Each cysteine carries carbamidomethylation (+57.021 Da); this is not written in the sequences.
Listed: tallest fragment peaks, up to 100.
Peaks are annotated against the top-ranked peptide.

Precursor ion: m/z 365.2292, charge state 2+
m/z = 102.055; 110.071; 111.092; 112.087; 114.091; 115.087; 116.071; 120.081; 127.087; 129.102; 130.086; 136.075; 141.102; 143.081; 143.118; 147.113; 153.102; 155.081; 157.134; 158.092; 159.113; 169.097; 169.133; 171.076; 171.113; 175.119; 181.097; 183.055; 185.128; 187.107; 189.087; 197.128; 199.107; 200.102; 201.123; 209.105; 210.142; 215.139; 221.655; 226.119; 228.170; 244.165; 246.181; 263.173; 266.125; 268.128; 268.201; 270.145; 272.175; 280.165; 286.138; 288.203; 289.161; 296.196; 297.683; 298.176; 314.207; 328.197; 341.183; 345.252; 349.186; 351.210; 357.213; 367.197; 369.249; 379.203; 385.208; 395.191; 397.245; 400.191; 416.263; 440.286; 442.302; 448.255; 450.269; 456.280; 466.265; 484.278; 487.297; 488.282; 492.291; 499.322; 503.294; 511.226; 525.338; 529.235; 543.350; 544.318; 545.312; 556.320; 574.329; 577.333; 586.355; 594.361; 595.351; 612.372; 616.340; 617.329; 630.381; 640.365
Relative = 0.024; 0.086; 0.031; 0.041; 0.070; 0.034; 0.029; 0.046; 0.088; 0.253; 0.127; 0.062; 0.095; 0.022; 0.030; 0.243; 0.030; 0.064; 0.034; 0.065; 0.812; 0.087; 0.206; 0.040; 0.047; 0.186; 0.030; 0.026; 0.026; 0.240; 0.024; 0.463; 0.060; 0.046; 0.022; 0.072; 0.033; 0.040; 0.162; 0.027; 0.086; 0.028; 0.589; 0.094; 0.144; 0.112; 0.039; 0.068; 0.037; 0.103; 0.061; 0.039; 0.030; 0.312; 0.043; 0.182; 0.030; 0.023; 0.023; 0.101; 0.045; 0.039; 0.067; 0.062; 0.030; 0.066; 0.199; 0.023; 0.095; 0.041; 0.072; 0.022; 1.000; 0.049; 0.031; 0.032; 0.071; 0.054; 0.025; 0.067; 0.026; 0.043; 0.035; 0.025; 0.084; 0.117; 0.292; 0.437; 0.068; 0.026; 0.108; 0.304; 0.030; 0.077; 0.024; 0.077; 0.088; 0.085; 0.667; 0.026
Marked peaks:
y1-18 129.102
y1-17 130.086
y1 147.113
a2 159.113
b2-18 169.097
int(PV-28) 169.133
int(ST-18) 171.076
int(TP-28) 171.113
int(TP-18) 181.097
b2 187.107
int(ST) 189.087
int(PV) 197.128
int(TP) 199.107
y4^2 221.655
y2-18 228.170
y2 246.181
y5-18^2 263.173
int(STP-18) 268.128
b3-18 270.145
y5^2 272.175
int(TPV-18) 280.165
int(STP) 286.138
int(PVV) 296.196
int(TPV) 298.176
y3 345.252
a4 357.213
b4-18 367.197
b4 385.208
int(TPVV) 397.245
y4 442.302
a5 456.280
b5-18 466.265
b5 484.278
y5-18 525.338
y5 543.350
y6-18 612.372
y6 630.381
Sequence: VSTPVVK
Estimated confidence: firm
Modifications: none
Chemical formula: C33H60N8O10
Explained intensity: 66%
Backbone bonds with an ion: 6 of 6
From protein: WW domain-containing adapter protein with coiled-coil (WAC, Q9BTA9)
Protein positions: 480-486

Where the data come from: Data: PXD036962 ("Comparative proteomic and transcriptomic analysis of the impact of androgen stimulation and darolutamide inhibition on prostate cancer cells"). Sample origin: Homo sapiens. Experimental condition: strain: VCaP; material: prostate cancer cell line. Peptides were generated by digestion with trypsin. Fragmentation: HCD; instrument: Q Exactive Plus.